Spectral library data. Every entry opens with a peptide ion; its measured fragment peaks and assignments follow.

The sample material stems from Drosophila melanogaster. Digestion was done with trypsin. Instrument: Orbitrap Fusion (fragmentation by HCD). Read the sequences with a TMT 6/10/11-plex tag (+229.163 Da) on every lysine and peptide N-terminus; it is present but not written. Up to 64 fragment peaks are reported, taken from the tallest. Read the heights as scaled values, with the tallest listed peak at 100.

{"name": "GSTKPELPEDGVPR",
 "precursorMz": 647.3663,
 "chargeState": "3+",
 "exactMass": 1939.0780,
 "ms2": [[140.082, 5], [158.092, 6, "y1-NH3"], [175.119, 15, "y1"], [188.160, 4], [212.139, 5], [227.103, 8, "int PE"], [230.170, 48, "cleaved tag"], [255.145, 39, "y2-NH3"], [272.172, 21, "y2"], [287.191, 5, "b1"], [342.129, 8, "int PED"], [345.197, 4], [374.223, 5, "b2"], [376.275, 8], [399.151, 6, "int PEDG"], [402.770, 12], [416.768, 17, "b4²⁺"], [428.261, 100, "y4"], [463.307, 5], [470.224, 6], [475.271, 7, "b3"], [492.298, 7], [498.219, 4, "int PEDGV"], [515.818, 9], [516.320, 9], [529.816, 44, "b6²⁺"], [543.288, 14, "y5"], [572.360, 9], [586.358, 25, "b7²⁺"], [586.859, 26, "b7²⁺ 13C"], [615.355, 19], [615.857, 38], [641.698, 4], [674.403, 4], [675.403, 8], [677.411, 8], [699.406, 5, "b9²⁺"], [699.907, 8, "b9²⁺ 13C"], [756.919, 22, "b10²⁺"], [757.421, 39, "b10²⁺ 13C"], [769.384, 26, "y7"], [785.430, 17, "b11²⁺"], [785.931, 32, "b11²⁺ 13C"], [821.470, 7], [832.529, 4, "b4"], [835.466, 8], [856.466, 10], [882.468, 12, "y8"], [883.472, 16], [891.483, 5], [891.984, 29], [892.484, 53], [902.501, 4], [903.505, 4], [1014.584, 4], [1015.585, 5], [1073.581, 5], [1108.563, 21, "y10"], [1109.565, 24, "y10 13C"], [1355.706, 4], [1356.707, 5], [1357.710, 5], [1626.835, 5], [1630.853, 5]]}
How sure: near certain

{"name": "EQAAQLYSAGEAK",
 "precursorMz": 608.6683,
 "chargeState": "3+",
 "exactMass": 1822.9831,
 "ms2": [[136.076, 31, "Imm-Y"], [159.077, 4, "int SA"], [187.071, 3, "int GE"], [197.129, 1], [200.103, 4, "int QA"], [214.155, 1], [216.066, 1], [216.098, 2, "int SAG"], [223.108, 2, "int YS-CO"], [230.170, 14, "cleaved tag"], [233.092, 6, "int YS-H2O"], [244.139, 1], [248.181, 1], [249.160, 3, "int LY-CO"], [251.103, 3, "int YS"], [258.108, 2, "int AGE"], [277.155, 1, "int LY"], [279.658, 6], [304.129, 1], [315.176, 14], [323.690, 3], [331.218, 1, "a1"], [346.176, 4], [359.213, 5, "b1"], [376.276, 27, "y1"], [379.206, 4], [435.748, 4], [447.313, 39, "y2"], [459.276, 1, "a2"], [487.272, 15, "b2"], [530.314, 5, "a3"], [557.306, 1], [558.309, 43, "b3"], [558.342, 2, "y3-H2O"], [576.356, 13, "y3"], [601.351, 4, "a4"], [615.367, 2, "y4-H2O"], [628.341, 1], [629.346, 48, "b4"], [632.375, 1], [633.377, 49, "y4"], [646.373, 8], [704.415, 18, "y5"], [729.410, 13, "a5"], [756.402, 2], [757.405, 100, "b5"], [773.436, 2, "y6-H2O"], [791.447, 24, "y6"], [825.468, 1], [826.504, 1], [842.495, 4, "a6"], [853.463, 2, "b6-NH3"], [870.490, 32, "b6"], [936.500, 1, "y7-H2O"], [954.511, 6, "y7"], [1033.553, 3, "b7"], [1102.574, 2, "b8-H2O"]]}
How sure: near certain

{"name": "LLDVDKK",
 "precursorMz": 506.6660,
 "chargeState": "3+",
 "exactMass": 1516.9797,
 "ms2": [[120.081, 4], [159.133, 3], [171.112, 4], [173.149, 4], [175.119, 4], [175.156, 3], [176.159, 6], [186.153, 4], [188.159, 6], [230.170, 82, "cleaved tag"], [248.180, 8], [260.165, 9], [274.162, 6], [292.164, 26], [306.161, 22], [309.699, 3], [315.258, 15, "a1"], [323.697, 6], [341.698, 13], [343.253, 28, "b1"], [355.696, 14], [358.888, 4], [359.215, 7], [367.269, 46, "y2²⁺"], [376.275, 35, "y1"], [377.204, 3], [391.214, 11], [391.715, 12], [424.783, 3, "y3²⁺"], [456.337, 10, "b2"], [463.307, 3], [474.317, 37, "y4²⁺"], [475.343, 4], [531.830, 12, "y5²⁺"], [532.364, 4], [547.318, 8], [571.364, 39, "b3"], [575.406, 10], [578.415, 10], [580.867, 10], [588.372, 26, "y6²⁺"], [611.316, 11], [644.914, 20], [670.431, 5, "b4"], [671.921, 9], [672.422, 9], [680.433, 65], [680.933, 97], [681.936, 100], [733.530, 3, "y2"], [745.392, 7], [785.459, 29, "b5"], [789.502, 5], [792.511, 6], [905.531, 3], [1017.613, 3], [1018.613, 7], [1020.621, 5], [1131.698, 4], [1133.704, 4], [1185.708, 3], [1201.732, 15], [1203.734, 17], [1207.750, 19]]}
How sure: near certain

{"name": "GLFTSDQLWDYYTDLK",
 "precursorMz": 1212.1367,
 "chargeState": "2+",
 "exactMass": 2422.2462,
 "ms2": [[124.531, 3], [136.075, 4, "Imm-Y"], [143.337, 3], [146.591, 3], [146.777, 3], [156.853, 3], [166.067, 4], [171.352, 3], [176.159, 4], [178.960, 4], [188.159, 6], [194.781, 3], [230.170, 100, "cleaved tag"], [241.968, 4], [244.623, 4], [259.196, 8, "a1"], [271.691, 4], [287.191, 33, "b1"], [307.128, 4], [315.259, 5], [331.124, 7, "int SDQ"], [372.280, 34, "a2"], [376.275, 64, "y1"], [400.274, 58, "b2"], [441.809, 4], [446.180, 4], [447.484, 4], [487.577, 4], [489.358, 92, "y2"], [490.325, 5], [519.347, 26, "a3"], [529.820, 5], [547.342, 41, "b3"], [556.968, 4], [604.385, 23, "y3"], [620.397, 5, "a4"], [627.609, 5], [648.390, 28, "b4"], [685.569, 5], [691.398, 5], [705.432, 27, "y4"], [707.427, 6, "a5"], [735.421, 5, "b5"], [746.782, 4], [809.373, 5], [813.096, 4], [850.448, 85, "b6"], [863.961, 5], [868.496, 24, "y5"], [917.448, 4], [930.651, 4], [942.026, 4], [950.513, 8, "a7"], [970.856, 5], [978.508, 64, "b7"], [1031.559, 31, "y6"], [1063.597, 6, "a8"], [1091.590, 24, "b8"], [1146.584, 16, "y7"], [1164.615, 5], [1332.661, 17, "y8"], [1392.691, 29, "b10"], [1555.761, 6, "b11"], [1766.451, 6]]}
How sure: very likely

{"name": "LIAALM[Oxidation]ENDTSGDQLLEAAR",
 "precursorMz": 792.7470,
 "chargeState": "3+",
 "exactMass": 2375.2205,
 "ms2": [[158.092, 4, "y1-NH3"], [171.076, 3], [175.119, 18, "y1"], [180.102, 3], [190.053, 7], [226.082, 5, "int EN-H2O"], [229.129, 4, "y2-NH3"], [230.077, 4, "int ND"], [230.170, 36, "cleaved tag"], [244.092, 4, "int EN"], [246.155, 7, "y2"], [248.180, 3], [259.074, 3, "int M[Oxidation]E-H2O"], [277.085, 6, "int M[Oxidation]E"], [284.160, 5], [300.166, 3, "y3-NH3"], [301.113, 3, "int GDQ"], [315.258, 7, "a1"], [317.192, 22, "y3"], [343.253, 21, "b1"], [355.160, 6], [376.275, 17], [381.212, 6], [414.197, 3, "int GDQL"], [428.342, 5, "a2"], [442.155, 3], [446.235, 20, "y4"], [448.293, 4], [456.337, 25, "b2"], [471.312, 4], [473.328, 5], [499.379, 3, "a3"], [504.333, 8], [527.374, 52, "b3"], [532.206, 3], [548.360, 3], [559.318, 18, "y5"], [570.417, 5, "a4"], [584.396, 4], [597.408, 3], [598.411, 100, "b4"], [617.417, 6], [672.402, 14, "y6"], [683.500, 7, "a5"], [698.438, 7], [711.495, 72, "b5"], [716.485, 4], [736.439, 3], [783.432, 8, "y7-NH3"], [787.522, 4], [794.532, 10, "b6-CH4SO"], [800.461, 25, "y7"], [858.530, 15, "b6"], [901.495, 3], [915.488, 7, "y8"], [923.575, 4, "b7-CH4SO"], [972.509, 29, "y9"], [987.573, 5, "b7"], [1059.540, 30, "y10"], [1160.588, 16, "y11"], [1258.606, 3], [1275.613, 7, "y12"], [1276.617, 8, "y12 13C"], [1389.654, 4, "y13"]]}
How sure: near certain

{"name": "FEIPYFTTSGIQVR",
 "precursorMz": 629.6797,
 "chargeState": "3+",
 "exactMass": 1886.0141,
 "ms2": [[120.081, 52, "Imm-F"], [136.076, 2, "Imm-Y"], [143.118, 2], [158.092, 3, "y1-NH3"], [171.076, 2], [175.108, 2, "int TT-CO"], [175.119, 12, "y1"], [176.107, 3], [185.092, 6, "int TT-H2O"], [203.102, 1, "int TT"], [221.128, 3, "int FT-CO"], [228.098, 2], [230.170, 8, "cleaved tag"], [231.113, 3, "int FT-H2O"], [233.128, 9, "int PY-CO"], [242.150, 2, "int IQ"], [249.123, 2, "int FT"], [257.160, 2, "y2-NH3"], [258.144, 2, "int SGI"], [261.123, 5, "int PY"], [274.187, 4, "y2"], [299.171, 3, "int GIQ"], [349.243, 3, "a1"], [358.712, 3], [367.208, 4], [368.192, 4], [376.275, 2], [377.238, 9, "b1"], [385.219, 3, "y3-NH3"], [386.203, 2, "int SGIQ"], [402.245, 7, "y3"], [413.232, 2], [477.323, 2], [478.286, 9, "a2"], [491.229, 2], [506.281, 73, "b2"], [515.329, 6, "y4"], [572.351, 26, "y5"], [591.370, 15, "a3"], [618.362, 2], [619.365, 100, "b3"], [659.383, 35, "y6"], [672.427, 2], [716.418, 13, "b4"], [742.420, 2, "y7-H2O"], [760.430, 27, "y7"], [817.452, 3], [825.457, 4], [843.466, 1, "y8-H2O"], [851.486, 12, "a5"], [861.478, 27, "y8"], [871.464, 2], [879.481, 37, "b5"], [972.525, 2], [990.535, 4, "y9-H2O"], [998.554, 3, "a6"], [999.557, 3, "a6 13C"], [1008.546, 11, "y9"], [1026.547, 3, "b6"], [1027.552, 4, "b6 13C"], [1110.583, 1], [1153.600, 2, "y10-H2O"], [1171.610, 2, "y10"], [1172.610, 3]]}
How sure: near certain